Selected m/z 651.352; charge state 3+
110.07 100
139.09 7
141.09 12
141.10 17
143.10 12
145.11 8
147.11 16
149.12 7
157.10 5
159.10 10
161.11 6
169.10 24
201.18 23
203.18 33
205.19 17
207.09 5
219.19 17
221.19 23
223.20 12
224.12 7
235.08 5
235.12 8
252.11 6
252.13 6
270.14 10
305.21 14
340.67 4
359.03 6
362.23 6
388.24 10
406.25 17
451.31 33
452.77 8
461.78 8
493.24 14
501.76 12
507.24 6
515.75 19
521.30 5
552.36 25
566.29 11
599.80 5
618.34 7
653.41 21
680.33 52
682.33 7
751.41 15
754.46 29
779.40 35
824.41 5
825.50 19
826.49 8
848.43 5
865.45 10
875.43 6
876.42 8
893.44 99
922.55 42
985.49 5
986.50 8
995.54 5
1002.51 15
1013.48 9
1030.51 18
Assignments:
y1 +K(+304.21): 451.31
y2 +T: 552.36
y3 +T: 653.41
y4 +T: 754.46
y5 +A: 825.50
y6 +P: 922.55
y6^2: 461.78
b1 +(+304.21)-T: 406.25
b2 +C(+57.02): 566.29
b3 +N: 680.33
b4 +V: 779.40
b5 +N: 893.44
b6 +H: 1030.51
b6^2: 515.75
b8^2 +PA: 599.80
y6-H2O^2: 452.77
y7-H2O^2: 521.30
b5-H2O: 875.43
b5-NH3: 876.42
b6-NH3: 1013.48
b6-NH3^2: 507.24
a4: 751.41
a5: 865.45
a6: 1002.51
internal PA-CO: 141.10
internal PA: 169.10
internal NH-CO: 224.12
internal HP: 235.12
internal NH: 252.11
internal PAT-H2O: 252.13
internal PAT: 270.14
H immonium: 110.07
Top candidate: (+304.21)-TC(+57.02)NVNHPATTTK(+304.21)
Match confidence: high
PTMs: an iTRAQ 8-plex tag on the N-terminus, carbamidomethylation on C2 and an iTRAQ 8-plex tag on K12 | Chemical formula: C68[13C]14H138N24[15N]2O26S | Calculated mass: 1951.0407 Da | Explained intensity: 68% | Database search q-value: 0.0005 | Precursor neutral mass: 1951.034 Da

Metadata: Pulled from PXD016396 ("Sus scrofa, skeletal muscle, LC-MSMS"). Taxonomy: Sus scrofa domesticus. Sample conditions: run type: fraction series; strain: Duroc x Landrace x Large White crossbred; material: longissimus dorsi skeletal muscle; multiplexed diets: control (1.31% lysine), lysine deficiency (0.83% lysine), lysine rescue, pooled reference; fraction: 12. Digested with trypsin. How were the spectra acquired? On Orbitrap Fusion, using HCD.